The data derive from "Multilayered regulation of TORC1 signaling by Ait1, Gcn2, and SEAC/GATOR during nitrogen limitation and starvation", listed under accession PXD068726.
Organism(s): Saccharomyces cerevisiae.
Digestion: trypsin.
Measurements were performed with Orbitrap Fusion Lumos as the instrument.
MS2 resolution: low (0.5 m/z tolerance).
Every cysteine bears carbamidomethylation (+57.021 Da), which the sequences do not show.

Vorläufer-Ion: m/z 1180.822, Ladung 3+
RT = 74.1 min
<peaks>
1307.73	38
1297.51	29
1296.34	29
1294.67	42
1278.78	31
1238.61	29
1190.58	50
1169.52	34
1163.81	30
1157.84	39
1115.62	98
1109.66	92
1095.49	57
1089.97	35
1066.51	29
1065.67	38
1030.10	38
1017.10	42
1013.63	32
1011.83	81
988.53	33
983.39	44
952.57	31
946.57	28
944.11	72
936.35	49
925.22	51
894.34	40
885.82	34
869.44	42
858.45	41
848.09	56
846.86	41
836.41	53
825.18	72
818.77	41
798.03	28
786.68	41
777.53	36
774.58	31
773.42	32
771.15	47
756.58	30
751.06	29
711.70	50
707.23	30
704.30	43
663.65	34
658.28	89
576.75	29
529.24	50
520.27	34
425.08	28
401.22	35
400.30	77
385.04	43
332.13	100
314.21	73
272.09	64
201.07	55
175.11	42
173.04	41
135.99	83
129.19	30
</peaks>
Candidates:
1) CFFNS[Phospho]LGGLNQCSHSNSCKAYQNAS[Phospho]NVTSK (prob. 10%)
2) CFFNS[Phospho]LGGLNQCSHSNSCKAYQNASNVTS[Phospho]K (prob. 10%)
3) CFFNS[Phospho]LGGLNQCSHSNSCKAYQNASNVT[Phospho]SK (prob. 5%)
4) CFFNSLGGLNQCSHSNSCKAYQNAS[Phospho]NVTS[Phospho]K (prob. 5%)
5) anything else (prob. 70%)
Positional isomers that this scan does not fully resolve.
Labelled peaks under the best match: 988.53 -> y(17)²⁺, 425.08 -> b(6)²⁺, 1190.58 -> b(10), 952.57 -> b(16)²⁺, 129.19 -> y(1)-H2O, 1297.51 -> y(24)-H3PO4²⁺, 135.99 -> Imm-Y